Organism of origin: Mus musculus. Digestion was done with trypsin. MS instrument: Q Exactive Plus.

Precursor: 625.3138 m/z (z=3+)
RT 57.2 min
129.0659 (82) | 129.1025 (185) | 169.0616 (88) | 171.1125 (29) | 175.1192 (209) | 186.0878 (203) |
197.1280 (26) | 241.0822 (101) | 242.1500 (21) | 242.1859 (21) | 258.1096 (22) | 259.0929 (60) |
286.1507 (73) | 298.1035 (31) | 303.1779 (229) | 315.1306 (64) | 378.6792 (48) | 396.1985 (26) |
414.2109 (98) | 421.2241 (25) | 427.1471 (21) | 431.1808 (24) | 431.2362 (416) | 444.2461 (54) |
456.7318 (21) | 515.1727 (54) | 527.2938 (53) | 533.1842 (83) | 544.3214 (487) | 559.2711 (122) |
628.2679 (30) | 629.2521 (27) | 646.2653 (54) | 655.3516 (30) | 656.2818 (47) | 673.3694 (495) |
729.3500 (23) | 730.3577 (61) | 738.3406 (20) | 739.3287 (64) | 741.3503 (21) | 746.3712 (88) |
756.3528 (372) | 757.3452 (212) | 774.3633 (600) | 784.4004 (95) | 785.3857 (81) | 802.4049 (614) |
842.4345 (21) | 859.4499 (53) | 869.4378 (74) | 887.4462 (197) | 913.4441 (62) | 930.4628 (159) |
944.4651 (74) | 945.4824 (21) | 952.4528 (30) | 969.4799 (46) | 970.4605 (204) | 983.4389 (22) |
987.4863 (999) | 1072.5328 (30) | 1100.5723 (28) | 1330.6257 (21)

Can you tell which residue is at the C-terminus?
Arginine, R.

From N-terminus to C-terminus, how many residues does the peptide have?
Length: 16 residues.

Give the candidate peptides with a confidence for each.
KLSDDNTIGQEEIQQR - 99%

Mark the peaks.
175.12 is y1, 303.18 is y2, 431.24 is y3, 544.32 is y4, 673.37 is y5, 802.40 is y6, 930.46 is y7, 987.49 is y8, 1100.57 is y9, 242.19 is b2, 444.25 is b4, 559.27 is b5, 774.36 is b7, 887.45 is b8, 944.47 is b9, 1072.53 is b10, 1330.63 is b12, 286.15 is y2-NH3, 414.21 is y3-NH3, 527.29 is y4-NH3, 655.35 is y5-H2O, 784.40 is y6-H2O, 785.39 is y6-NH3, 913.44 is y7-NH3, 456.73 is y7-H2O²⁺, 969.48 is y8-H2O, 970.46 is y8-NH3, 656.28 is b6-NH3, 756.35 is b7-H2O, 757.35 is b7-NH3, 378.68 is b7-H2O²⁺, 869.44 is b8-H2O, 746.37 is a7, 859.45 is a8, 171.11 is int. IG, 186.09 is int. GQ, 241.08 is int. EE-H2O, 242.15 is int. IQ, 258.11 is int. QE, 259.09 is int. EE, 315.13 is int. GQE, 431.18 is int. LSDD

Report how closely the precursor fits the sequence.
From the calculated m/z, 625.3132, an error of +1.0 ppm follows.

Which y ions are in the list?
y1, y2, y3, y4, y5, y6, y7, y8 and y9.